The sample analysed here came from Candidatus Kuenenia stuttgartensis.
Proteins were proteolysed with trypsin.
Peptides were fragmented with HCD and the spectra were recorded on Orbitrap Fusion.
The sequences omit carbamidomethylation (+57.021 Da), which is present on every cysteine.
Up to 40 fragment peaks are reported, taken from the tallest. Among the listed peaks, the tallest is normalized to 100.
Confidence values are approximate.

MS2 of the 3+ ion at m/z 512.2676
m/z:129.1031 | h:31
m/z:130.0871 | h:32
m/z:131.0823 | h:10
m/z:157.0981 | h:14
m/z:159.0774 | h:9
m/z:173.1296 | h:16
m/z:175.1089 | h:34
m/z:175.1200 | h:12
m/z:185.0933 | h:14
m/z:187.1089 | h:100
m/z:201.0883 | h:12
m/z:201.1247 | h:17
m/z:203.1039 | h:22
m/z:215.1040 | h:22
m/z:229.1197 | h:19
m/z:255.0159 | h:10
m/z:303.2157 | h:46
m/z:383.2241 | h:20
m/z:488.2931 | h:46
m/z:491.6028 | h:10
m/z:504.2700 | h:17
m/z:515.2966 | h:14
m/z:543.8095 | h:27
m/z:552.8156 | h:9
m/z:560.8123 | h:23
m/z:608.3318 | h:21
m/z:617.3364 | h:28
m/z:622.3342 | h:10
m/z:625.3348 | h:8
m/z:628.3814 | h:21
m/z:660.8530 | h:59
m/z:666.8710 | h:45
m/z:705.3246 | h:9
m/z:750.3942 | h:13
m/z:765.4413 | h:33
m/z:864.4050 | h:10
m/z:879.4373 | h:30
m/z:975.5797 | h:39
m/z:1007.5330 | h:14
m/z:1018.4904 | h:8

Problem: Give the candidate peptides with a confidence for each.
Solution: DVAEIKEQFGDKR
Assignment confidence: 99%

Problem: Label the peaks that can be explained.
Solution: 175.1200 -> y1; 187.1089 -> a2; 215.1040 -> b2; 303.2157 -> y2; 504.2700 -> y8^2; 560.8123 -> y9^2; 622.3342 -> y5; 625.3348 -> y10^2; 660.8530 -> y11^2; 750.3942 -> y6; 879.4373 -> y7; 1007.5330 -> y8
Looks chimeric with: TTVEEPIHIRPDK (3+), giving 203.1039 -> b2; 515.2966 -> y4; 628.3814 -> y5; 765.4413 -> y6; 975.5797 -> y8